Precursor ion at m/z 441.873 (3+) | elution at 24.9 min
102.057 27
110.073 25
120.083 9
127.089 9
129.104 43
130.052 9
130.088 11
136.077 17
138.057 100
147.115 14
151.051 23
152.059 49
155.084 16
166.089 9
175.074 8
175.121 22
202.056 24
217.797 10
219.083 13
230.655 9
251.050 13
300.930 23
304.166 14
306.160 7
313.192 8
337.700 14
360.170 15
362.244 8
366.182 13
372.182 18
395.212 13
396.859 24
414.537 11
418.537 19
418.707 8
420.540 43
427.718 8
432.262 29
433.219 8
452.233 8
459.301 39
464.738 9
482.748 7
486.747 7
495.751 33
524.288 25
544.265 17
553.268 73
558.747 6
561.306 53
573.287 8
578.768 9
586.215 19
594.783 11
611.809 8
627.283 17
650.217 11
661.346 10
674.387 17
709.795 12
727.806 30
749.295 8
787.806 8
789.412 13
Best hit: AM(+15.99)DSNDIEKER (confident, 99%)
Formula: C51H86N16O23S; Monoisotopic mass: 1322.5772 Da; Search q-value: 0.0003; From protein: Large ribosomal subunit assembly factor BipA (typA, A0A2R8A0V0); Protein positions: 44-54; Species: Carnobacterium divergens; Precursor neutral mass: 1322.597 Da; Residues whose order the peaks leave open: A1-M2
Labelled peaks: [(175.12, "y1"), (304.17, "y2"), (432.26, "y3"), (561.31, "y4"), (674.39, "y5"), (337.70, "y5 2+"), (789.41, "y6"), (395.21, "y6 2+"), (452.23, "y7 2+"), (495.75, "y8 2+"), (553.27, "y9 2+"), (219.08, "b2"), (650.22, "b6"), (486.75, "y8-H2O 2+"), (544.27, "y9-H2O 2+"), (155.08, "b2-CH4SO"), (586.22, "b6-CH4SO"), (420.54, "prec-CH4SO 3+"), (102.06, "Imm-E")]

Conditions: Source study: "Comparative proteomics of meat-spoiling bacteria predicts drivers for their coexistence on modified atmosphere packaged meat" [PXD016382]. Sample details: material: bacterial cells; medium: meat simulation medium; time: exponential growth phase. The peptides come from proteins digested with trypsin. Spectra were recorded on Q Exactive HF-X using HCD fragmentation.